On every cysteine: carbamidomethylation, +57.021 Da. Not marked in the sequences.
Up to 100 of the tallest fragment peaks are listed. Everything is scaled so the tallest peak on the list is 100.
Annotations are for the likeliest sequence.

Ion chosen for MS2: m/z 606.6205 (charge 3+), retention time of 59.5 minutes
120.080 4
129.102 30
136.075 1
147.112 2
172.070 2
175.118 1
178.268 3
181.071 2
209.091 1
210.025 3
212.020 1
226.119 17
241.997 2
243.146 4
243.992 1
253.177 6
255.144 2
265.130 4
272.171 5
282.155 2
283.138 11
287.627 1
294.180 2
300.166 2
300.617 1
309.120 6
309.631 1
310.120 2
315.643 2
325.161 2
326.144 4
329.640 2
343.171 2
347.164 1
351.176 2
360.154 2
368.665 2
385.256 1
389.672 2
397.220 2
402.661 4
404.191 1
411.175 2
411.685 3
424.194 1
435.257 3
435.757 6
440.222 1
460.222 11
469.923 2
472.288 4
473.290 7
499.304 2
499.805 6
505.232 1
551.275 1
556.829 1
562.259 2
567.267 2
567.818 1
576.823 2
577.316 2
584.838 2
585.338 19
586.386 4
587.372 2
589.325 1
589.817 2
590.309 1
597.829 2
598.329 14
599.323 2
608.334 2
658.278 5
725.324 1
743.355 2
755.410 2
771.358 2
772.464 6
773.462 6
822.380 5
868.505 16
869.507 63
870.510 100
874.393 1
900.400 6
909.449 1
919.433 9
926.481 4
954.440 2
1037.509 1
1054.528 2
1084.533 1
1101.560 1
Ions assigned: 120.08 (immonium F), 129.10 (y(1)-H2O), 147.11 (y(1)), 181.07 (b(1)), 294.18 (y(2)), 300.62 (b(5)-NH3^2), 402.66 (b(7)-NH3^2), 411.18 (b(7)^2), 608.33 (y(5)), 755.41 (y(6)), 909.45 (y(8)-NH3), 926.48 (y(8)), 1037.51 (y(10)-NH3), 1054.53 (y(10))
Top candidate: (carb)-HNHQGFGAGNFNSLFK (prob. 0.35)
Precursor neutral mass: 1816.840 Da

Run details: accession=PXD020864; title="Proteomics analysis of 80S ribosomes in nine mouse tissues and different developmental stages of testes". The sample material stems from Mus musculus. The study profiles the protein composition of 80S monosomes purified from nine adult mouse tissues to look for tissue-specific ribosome heterogeneity. It also profiles testes at 1, 2, 3 and 4 weeks after birth to follow ribosome composition during testis development. 80S monosomes isolated; proteins extracted in urea buffer, trypsin digested, desalted on tC18 Sep-Pak; nanoLC (Easy-nLC 1200, PepMap C18 trap and 25 cm analytical column) coupled to Orbitrap Fusion Lumos. The proteins underwent trypsin digestion. Setup: Orbitrap Fusion Lumos, HCD.